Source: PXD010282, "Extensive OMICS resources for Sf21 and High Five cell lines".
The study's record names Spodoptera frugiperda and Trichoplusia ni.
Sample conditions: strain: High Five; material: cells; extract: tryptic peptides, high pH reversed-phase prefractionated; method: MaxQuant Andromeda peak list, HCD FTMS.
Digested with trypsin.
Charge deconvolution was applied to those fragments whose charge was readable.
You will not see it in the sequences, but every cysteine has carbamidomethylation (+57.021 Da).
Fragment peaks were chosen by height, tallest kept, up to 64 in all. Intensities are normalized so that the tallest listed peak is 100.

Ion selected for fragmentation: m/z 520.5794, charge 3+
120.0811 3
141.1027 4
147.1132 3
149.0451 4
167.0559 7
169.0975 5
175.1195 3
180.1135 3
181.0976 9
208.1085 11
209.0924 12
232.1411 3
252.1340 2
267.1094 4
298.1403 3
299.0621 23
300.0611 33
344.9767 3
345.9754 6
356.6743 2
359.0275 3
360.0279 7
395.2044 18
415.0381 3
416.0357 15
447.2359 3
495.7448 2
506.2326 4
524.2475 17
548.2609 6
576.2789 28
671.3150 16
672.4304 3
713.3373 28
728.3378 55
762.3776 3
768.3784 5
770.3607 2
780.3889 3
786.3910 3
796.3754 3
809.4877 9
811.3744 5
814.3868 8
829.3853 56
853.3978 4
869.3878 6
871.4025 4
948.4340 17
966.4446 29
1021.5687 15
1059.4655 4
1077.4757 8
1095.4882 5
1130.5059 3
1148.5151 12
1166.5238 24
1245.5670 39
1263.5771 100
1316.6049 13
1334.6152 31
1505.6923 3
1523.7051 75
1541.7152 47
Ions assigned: 175.1195 (y1) | 232.1411 (y2) | 395.2044 (y3) | 524.2475 (y4) | 671.3150 (y5) | 728.3378 (y6) | 829.3853 (y7) | 966.4446 (y8) | 1095.4882 (y9) | 1166.5238 (y10) | 1263.5771 (y11) | 1334.6152 (y12) | 506.2326 (y4-H2O) | 811.3744 (y7-H2O) | 948.4340 (y8-H2O) | 1077.4757 (y9-H2O) | 1245.5670 (y11-H2O) | 1316.6049 (y12-H2O) | 208.1085 (b2-H2O) | 209.0924 (b2-NH3) | 447.2359 (b5-H2O) | 576.2789 (b6-H2O) | 713.3373 (b7-H2O) | 814.3868 (b8-H2O) | 871.4025 (b9-H2O) | 141.1027 (int. PA-CO) | 169.0975 (int. PA) | 267.1094 (int. EH) | 298.1403 (int. PAE) | 120.0811 (imm F)
Ranking: {"QPAPAEHTGFEYGR": "high, 99%"}
PTMs: none | Elemental formula: C69H98N20O22 | Monoisotopic mass: 1558.7165 Da | Explained intensity: 63% | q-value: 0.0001 | Residues whose order the peaks leave open: Q1-P2